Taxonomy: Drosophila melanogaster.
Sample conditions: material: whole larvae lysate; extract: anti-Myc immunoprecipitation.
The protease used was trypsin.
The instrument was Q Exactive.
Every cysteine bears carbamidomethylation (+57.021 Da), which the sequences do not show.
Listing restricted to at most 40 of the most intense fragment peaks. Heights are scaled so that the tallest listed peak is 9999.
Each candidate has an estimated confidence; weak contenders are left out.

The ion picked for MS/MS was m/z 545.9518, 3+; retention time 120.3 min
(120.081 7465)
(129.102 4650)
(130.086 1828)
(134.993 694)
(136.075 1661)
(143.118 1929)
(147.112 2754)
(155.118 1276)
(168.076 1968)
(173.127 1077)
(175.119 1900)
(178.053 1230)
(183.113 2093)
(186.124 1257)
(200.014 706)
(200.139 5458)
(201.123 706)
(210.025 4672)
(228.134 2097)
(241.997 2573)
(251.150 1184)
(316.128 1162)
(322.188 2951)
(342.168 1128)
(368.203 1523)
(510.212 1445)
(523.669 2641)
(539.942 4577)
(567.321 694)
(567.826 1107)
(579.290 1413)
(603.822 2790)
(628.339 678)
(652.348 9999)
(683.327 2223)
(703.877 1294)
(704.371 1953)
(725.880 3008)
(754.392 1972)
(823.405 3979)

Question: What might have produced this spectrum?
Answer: QGFPNRIPFQEFR (firm, 99%)

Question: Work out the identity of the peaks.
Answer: F immonium = 120.081; b2-18 = 168.076; y1 = 175.119; b3-17 = 316.128; y2 = 322.188; b6-17^2 = 342.168; internal-PNR = 368.203; parent-18^3 = 539.942; y4 = 579.290; y9^2 = 603.822; y10^2 = 652.348; b6-17 = 683.327; y11^2 = 725.880; y12^2 = 754.392; y6 = 823.405

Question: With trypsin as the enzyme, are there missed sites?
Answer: The count is 1, after R6.

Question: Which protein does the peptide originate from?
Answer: Myosin heavy chain, non-muscle (zip, Q99323), residues 797 to 809; it is shared, with other genes numbering 1.